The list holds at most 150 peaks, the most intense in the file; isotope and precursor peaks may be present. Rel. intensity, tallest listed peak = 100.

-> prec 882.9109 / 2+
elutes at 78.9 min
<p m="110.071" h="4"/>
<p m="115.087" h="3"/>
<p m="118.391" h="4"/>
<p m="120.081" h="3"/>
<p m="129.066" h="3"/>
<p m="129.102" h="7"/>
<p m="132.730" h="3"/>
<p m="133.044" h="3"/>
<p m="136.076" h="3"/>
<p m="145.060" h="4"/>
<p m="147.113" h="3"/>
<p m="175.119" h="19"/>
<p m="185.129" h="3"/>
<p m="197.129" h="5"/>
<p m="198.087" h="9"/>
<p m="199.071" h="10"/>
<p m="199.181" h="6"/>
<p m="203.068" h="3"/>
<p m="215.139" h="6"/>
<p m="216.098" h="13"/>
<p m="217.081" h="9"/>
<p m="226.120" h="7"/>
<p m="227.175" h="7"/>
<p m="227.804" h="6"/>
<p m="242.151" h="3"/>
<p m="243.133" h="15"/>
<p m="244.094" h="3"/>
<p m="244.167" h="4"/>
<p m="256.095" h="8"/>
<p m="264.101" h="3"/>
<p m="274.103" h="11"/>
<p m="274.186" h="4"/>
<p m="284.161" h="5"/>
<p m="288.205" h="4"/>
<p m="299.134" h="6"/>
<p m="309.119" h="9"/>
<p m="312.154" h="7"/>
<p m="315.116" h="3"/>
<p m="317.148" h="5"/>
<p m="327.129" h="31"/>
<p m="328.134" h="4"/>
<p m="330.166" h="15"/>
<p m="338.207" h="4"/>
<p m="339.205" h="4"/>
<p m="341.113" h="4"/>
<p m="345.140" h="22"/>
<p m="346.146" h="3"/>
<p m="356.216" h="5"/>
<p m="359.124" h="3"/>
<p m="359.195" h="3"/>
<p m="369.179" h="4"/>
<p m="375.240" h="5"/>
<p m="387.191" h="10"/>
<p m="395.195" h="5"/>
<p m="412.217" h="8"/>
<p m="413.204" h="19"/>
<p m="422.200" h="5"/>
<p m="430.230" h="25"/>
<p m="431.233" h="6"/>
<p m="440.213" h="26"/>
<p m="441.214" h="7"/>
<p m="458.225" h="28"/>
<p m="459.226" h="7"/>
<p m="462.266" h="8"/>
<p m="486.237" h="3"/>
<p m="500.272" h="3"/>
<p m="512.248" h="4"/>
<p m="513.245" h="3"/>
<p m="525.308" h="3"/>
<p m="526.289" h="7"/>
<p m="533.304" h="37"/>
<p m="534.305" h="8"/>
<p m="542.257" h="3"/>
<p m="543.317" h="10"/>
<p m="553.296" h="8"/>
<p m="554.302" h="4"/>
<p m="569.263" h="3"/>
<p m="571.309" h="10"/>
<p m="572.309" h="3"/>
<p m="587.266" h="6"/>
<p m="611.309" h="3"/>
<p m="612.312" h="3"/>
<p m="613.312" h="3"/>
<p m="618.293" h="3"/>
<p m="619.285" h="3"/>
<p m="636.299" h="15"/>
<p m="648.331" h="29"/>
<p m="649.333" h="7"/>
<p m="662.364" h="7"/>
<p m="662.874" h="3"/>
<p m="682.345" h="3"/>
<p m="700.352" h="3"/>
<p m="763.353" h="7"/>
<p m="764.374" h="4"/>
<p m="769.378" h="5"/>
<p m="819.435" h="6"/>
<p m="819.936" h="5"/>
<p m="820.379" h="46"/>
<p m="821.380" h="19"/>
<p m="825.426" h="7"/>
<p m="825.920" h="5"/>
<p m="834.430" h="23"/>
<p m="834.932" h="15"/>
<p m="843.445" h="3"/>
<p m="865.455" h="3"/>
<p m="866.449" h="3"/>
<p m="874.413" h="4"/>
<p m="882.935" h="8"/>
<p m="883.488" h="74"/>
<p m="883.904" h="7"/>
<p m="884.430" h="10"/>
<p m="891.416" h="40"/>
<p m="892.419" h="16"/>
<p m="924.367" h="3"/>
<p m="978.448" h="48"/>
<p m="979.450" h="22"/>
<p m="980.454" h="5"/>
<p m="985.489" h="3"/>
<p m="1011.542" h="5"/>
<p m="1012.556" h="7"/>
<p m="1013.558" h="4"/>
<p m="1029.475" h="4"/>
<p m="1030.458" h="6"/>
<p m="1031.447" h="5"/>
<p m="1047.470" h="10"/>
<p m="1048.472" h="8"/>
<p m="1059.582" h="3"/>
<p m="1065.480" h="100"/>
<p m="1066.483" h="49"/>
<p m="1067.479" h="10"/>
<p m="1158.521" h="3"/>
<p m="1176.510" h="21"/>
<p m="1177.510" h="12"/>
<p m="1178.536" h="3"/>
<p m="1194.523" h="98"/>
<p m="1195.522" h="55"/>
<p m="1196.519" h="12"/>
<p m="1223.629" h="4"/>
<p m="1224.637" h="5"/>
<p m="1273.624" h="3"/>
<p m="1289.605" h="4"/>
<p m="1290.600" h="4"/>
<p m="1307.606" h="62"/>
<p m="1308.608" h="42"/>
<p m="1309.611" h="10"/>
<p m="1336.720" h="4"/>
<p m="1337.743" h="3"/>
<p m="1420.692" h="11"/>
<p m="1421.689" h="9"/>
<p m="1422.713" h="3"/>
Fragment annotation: 129.066 b2, 145.060 int GS, 175.119 y1, 198.087 b3-H2O, 199.071 int SE-H2O, 199.181 int LL-CO, 215.139 int EL-CO, 216.098 b3, 217.081 int SE, 227.175 int LL, 243.133 int EL, 244.094 int AGD, 256.095 int GSE-H2O, 274.103 int GSE, 288.205 y2, 312.154 int SEL-H2O, 317.148 a4, 327.129 b4-H2O, 328.134 b4-H2O iso1, 330.166 int SEL, 338.207 int ELL-H2O, 345.140 b4, 346.146 b4 iso1, 356.216 int ELL, 359.195 int ASSL, 430.230 a5, 431.233 a5 iso1, 440.213 b5-H2O, 441.214 b5-H2O iso1, 458.225 b5, 459.226 b5 iso1, 462.266 y4, 533.304 y5, 534.305 y5 iso1, 543.317 a6, 553.296 b6-H2O, 554.302 b6-H2O iso1, 571.309 b6, 572.309 b6 iso1, 648.331 y6, 649.333 y6 iso1, 682.345 b7-H2O, 700.352 b7, 763.353 y7, 769.378 b8-H2O, 820.379 y8, 821.380 y8 iso1, 874.413 b9, 891.416 y9, 892.419 y9 iso1, 978.448 y10, 979.450 y10 iso1, 980.454 y10 iso2, 1047.470 y11-H2O, 1048.472 y11-H2O iso1, 1065.480 y11, 1066.483 y11 iso1, 1067.479 y11 iso2, 1176.510 y12-H2O, 1177.510 y12-H2O iso1, 1194.523 y12, 1195.522 y12 iso1, 1196.519 y12 iso2, 1289.605 y13-H2O, 1290.600 y13-H2O iso1, 1307.606 y13, 1308.608 y13 iso1, 1309.611 y13 iso2, 1420.692 y14, 1421.689 y14 iso1
Likeliest peptide: AGSELLESSAGDDASSLR (0.99)
PTMs: none
Calculated mass: 1763.8174 Da
Precursor error: -5.7 ppm
Bonds covered: 15 of 17
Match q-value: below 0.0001
Source protein: Microtubule-actin cross-linking factor 1, isoforms 6/7 (Macf1, Q69ZZ9)
Residues: 2205-2222
Species: Mus musculus
Precursor neutral mass: 1763.807 Da

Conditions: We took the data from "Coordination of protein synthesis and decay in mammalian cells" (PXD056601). Sample source (organism): Mus musculus. Protease used: trypsin. Instrument and fragmentation method: Orbitrap Exploris 480, HCD.